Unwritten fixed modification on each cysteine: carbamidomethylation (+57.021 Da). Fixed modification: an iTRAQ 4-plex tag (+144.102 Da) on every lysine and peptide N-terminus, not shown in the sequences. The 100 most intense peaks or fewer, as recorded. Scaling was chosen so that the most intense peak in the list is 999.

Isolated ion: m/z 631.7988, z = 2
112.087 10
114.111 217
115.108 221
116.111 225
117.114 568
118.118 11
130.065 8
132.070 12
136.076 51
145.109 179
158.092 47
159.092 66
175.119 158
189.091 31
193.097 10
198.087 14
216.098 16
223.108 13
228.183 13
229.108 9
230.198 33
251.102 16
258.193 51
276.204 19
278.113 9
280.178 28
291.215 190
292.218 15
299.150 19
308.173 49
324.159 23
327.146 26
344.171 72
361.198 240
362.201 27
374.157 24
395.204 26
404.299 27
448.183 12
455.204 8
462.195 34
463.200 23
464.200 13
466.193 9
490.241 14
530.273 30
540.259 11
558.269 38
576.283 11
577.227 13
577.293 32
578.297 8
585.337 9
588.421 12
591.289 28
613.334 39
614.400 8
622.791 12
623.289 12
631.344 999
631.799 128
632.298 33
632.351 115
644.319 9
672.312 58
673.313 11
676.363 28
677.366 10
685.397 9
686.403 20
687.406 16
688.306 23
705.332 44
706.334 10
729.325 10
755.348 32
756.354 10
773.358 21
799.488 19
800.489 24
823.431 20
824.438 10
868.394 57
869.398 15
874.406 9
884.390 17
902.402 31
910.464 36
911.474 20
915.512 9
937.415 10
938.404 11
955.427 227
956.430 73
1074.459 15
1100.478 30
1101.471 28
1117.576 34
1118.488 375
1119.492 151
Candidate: YSYNTEWR
Estimated probability: 0.99
Modified residues: only the fixed ones
Chemical formula: C55[13C]3H79N14[15N]O17
Intensity explained: 54%
Bonds covered: 7 of 7
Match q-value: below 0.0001
Taxon: Mus musculus
Measured neutral mass: 1261.583 Da
Peak identities:
imm R-NH3: 112.09
reporter: 114.11
reporter: 115.11
reporter: 116.11
reporter: 117.11
reporter isotope: 118.12
imm Y: 136.08
tag ion: 145.11
y1-NH3: 158.09
imm W: 159.09
y1: 175.12
int NT-H2O: 198.09
int NT: 216.10
int SY-CO: 223.11
int SY: 251.10
int YN: 278.11
a1: 280.18
b1: 308.17
y2-NH3: 344.17
y2: 361.20
y2 isotope: 362.20
b2: 395.20
int SYNT: 466.19
y3: 490.24
a3: 530.27
b3-H2O: 540.26
b3: 558.27
y4: 591.29
parent-H2O++: 622.79
parent-NH3++: 623.29
parent++: 631.80
parent++ isotope: 632.30
a4: 644.32
b4: 672.31
b4 isotope: 673.31
y5-NH3: 688.31
y5: 705.33
y5 isotope: 706.33
b5-H2O: 755.35
b5-H2O isotope: 756.35
b5: 773.36
y6: 868.39
y6 isotope: 869.40
a6: 874.41
b6-H2O: 884.39
b6: 902.40
y7-H2O: 937.42
y7-NH3: 938.40
y7: 955.43
y7 isotope: 956.43

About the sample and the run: Species sampled: Mus musculus. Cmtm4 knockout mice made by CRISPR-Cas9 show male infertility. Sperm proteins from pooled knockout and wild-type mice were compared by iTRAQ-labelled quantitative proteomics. Recorded for this sample: material: sperm; itraq mix: Cmtm4 knockout and wild type. Protease used: trypsin. Measurements were performed with Q Exactive as the instrument.